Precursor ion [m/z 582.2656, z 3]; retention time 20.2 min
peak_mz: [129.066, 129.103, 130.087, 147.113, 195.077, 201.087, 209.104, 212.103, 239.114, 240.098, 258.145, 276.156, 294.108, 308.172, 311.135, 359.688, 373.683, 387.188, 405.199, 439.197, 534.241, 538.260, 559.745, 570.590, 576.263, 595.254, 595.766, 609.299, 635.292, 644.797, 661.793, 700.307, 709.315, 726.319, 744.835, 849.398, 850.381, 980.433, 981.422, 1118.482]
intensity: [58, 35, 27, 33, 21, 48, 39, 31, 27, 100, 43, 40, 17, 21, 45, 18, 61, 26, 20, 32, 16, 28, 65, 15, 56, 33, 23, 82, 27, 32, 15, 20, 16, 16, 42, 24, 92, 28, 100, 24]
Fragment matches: 147.11 (y1 +K) | 276.16 (y2 +E) | 405.20 (y3 +E) | 534.24 (y4 +Q[Deamidated]) | 635.29 (y5 +T) | 850.38 (y7 +SQ) | 981.42 (y8 +M) | 1118.48 (y9 +H) | 559.75 (y9++) | 644.80 (y11++ +VA) | 709.32 (y12++ +E) | 744.84 (y13++ +A) | 129.10 (y1-H2O) | 130.09 (y1-NH3) | 258.15 (y2-H2O) | 387.19 (y3-H2O) | 700.31 (y12-H2O++) | 239.11 (b2-H2O) | 240.10 (b2-NH3) | 311.14 (b3-NH3) | 439.20 (b4-H2O) | 538.26 (b5-H2O) | 609.30 (b6-H2O) | 373.68 (b7-H2O++) | 661.79 (b12-H2O++) | 726.32 (b13-H2O++) | 576.26 (prec-H2O+++) | 201.09 (int AE) | 209.10 (int AH) | 308.17 (int VAH)
Best hit: QQAEVAHMSQTQ[Deamidated]EEK
Estimated confidence: very strong, 99%
Modified residues: deamidation on Q12
Chemical formula: C70H113N21O29S
Bond coverage: 11 of 14
From protein: Phakinin (BFSP2, Q13515)
Measured neutral mass: 1743.775 Da
Residues whose order the peaks leave open: V5-A6, S9-Q10

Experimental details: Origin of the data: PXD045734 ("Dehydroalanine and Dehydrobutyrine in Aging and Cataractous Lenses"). The sample originates from Homo sapiens. Conditions of this sample: material: lens fiber cells; extract: urea-soluble fraction. enzyme=trypsin. Data were collected with HCD fragmentation on Q Exactive.